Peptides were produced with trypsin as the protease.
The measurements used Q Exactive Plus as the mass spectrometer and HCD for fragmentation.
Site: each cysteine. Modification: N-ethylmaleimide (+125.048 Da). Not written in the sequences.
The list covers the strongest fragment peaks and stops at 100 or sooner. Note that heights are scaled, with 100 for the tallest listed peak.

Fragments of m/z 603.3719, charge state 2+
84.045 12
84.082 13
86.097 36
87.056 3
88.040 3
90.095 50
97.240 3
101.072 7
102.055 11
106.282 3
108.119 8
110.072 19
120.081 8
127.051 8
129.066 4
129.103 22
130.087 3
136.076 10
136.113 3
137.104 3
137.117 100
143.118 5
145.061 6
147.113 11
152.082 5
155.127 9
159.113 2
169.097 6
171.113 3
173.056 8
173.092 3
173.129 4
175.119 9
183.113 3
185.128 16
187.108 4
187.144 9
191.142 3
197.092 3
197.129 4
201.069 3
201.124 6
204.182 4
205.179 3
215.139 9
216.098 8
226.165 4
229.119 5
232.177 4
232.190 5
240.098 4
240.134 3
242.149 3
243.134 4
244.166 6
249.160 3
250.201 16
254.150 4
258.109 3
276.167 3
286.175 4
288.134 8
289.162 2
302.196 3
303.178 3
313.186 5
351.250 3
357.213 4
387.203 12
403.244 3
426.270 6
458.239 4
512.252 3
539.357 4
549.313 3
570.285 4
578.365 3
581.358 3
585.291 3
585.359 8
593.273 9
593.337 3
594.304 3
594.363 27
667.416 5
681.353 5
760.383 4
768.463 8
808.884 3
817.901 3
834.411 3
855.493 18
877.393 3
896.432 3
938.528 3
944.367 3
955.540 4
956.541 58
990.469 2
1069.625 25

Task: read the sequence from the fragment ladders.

The precursor has m/z 603.3719 and charge 2+, which gives a neutral mass of 1204.729 Da.

y-ion series, C-terminus onward, starting at 19.018 (water plus a proton):
y1 185.128: +166.110 = R(+10.01)
y2 313.186: +128.058 = Q
y3 426.270: +113.084 = L/I
y4 539.357: +113.087 = L/I
y5 667.416: +128.059 = Q
y6 768.463: +101.047 = T
y7 855.493: +87.030 = S
y8 956.541: +101.048 = T
y9 1069.625: +113.084 = L/I
The whole peptide (MH+) lies 136.11 above the last y ion, matching K(+8.01)

b series (read from the N-terminus; start 1.007, a proton):
b 250.201: +249.194 = residues not identified by this step
b 351.250: +101.049 = T

Peptide matched to the spectrum: K[Label:13C(6)15N(2)]LTSTQLLQR[Label:13C(6)15N(4)], computed mass 1204.726 Da. The masses do not tell L from I, so that choice is not read from the ladders.

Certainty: 0.99
Ion assignments:
84.045 → Q-NH3 immonium
86.097 → L/I immonium
101.072 → Q immonium
185.128 → y1
232.190 → b2-H2O
250.201 → b2
313.186 → y2
351.250 → b3
426.270 → y3
539.357 → y4
594.363 → precursor-H2O++
667.416 → y5
768.463 → y6
855.493 → y7
938.528 → y8-H2O
956.541 → y8
1069.625 → y9